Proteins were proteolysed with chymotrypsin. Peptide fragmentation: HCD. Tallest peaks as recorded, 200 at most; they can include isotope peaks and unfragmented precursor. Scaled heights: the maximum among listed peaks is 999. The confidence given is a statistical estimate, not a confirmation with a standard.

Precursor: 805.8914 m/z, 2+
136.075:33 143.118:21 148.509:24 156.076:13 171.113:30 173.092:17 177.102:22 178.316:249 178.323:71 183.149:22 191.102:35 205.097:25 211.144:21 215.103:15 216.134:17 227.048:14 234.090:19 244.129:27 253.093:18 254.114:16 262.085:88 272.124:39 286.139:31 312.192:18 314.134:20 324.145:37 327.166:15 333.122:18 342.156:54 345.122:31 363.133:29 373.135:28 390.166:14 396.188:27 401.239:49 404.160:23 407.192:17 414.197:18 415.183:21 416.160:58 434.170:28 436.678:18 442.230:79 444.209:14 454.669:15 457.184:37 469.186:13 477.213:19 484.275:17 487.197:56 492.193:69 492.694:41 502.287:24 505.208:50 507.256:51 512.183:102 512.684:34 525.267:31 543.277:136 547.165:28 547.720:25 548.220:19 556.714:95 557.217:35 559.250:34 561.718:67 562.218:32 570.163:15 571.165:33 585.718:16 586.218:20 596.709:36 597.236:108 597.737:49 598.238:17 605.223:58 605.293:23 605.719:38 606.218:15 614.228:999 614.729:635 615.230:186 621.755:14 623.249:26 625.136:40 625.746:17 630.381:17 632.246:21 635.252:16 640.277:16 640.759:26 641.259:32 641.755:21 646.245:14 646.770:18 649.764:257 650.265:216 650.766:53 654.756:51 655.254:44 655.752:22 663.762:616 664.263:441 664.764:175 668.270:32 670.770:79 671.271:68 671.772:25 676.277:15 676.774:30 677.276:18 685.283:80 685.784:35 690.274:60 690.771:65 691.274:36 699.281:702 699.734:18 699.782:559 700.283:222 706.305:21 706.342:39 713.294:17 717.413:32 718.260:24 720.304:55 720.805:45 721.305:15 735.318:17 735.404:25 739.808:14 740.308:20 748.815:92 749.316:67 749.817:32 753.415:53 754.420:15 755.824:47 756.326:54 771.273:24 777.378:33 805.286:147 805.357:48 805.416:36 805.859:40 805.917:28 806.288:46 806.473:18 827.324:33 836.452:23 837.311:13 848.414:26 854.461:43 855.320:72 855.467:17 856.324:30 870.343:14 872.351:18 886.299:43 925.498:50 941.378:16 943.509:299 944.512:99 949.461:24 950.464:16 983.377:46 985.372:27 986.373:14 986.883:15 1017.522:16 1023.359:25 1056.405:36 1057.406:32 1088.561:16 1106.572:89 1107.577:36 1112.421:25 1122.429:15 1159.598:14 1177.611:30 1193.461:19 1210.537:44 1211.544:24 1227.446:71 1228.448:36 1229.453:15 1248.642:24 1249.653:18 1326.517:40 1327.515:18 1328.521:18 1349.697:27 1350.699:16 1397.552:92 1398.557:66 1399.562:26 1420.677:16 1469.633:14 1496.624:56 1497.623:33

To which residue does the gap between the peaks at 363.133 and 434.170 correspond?
The spacing of 71.037 matches alanine (A), whose residue mass is 71.037.

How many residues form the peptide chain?
The peptide is 15 residues long.

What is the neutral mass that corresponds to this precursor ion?
Taking the proton mass 1.00728 off the m/z and then multiplying by 2 gives 1609.768 Da.

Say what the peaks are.
191.102 [y2]; 401.239 [y4]; 502.287 [y5]; 630.381 [y6]; 717.413 [y7]; 943.509 [y9]; 1106.572 [y10]; 1177.611 [y11]; 1248.642 [y12]; 1349.697 [y13]; 262.085 [b2]; 363.133 [b3]; 434.170 [b4]; 505.208 [b5]; 668.270 [b6]; 1210.537 [b11]; 1420.677 [b13]; 173.092 [y2-18]; 484.275 [y5-18]; 925.498 [y9-18]; 1088.561 [y10-18]; 1159.598 [y11-18]; 345.122 [b3-18]; 416.160 [b4-18]; 487.197 [b5-18]; 234.090 [a2]; 477.213 [a5]; 640.277 [a6]; 136.075 [imm(Y)]; 944.512 [y9 isotope]; 1107.577 [y10 isotope]; 1211.544 [b11 isotope]; 1249.653 [y12 isotope]; 1350.699 [y13 isotope]

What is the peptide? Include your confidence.
TC(+57.02)TAAYPESKTPLTA, 99%

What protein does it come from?
Immunoglobulin heavy constant alpha 1 (IGHA1, P01876), residues 203 to 217.

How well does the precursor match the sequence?
Theoretical m/z = 805.8902, thus error = +1.5 ppm.

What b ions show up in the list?
b2, b3, b4, b5, b6, b11 and b13.

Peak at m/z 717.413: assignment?
You are looking at y7 at m/z 717.413, which corresponds to the last 7 residues (SKTPLTA), charge 1+.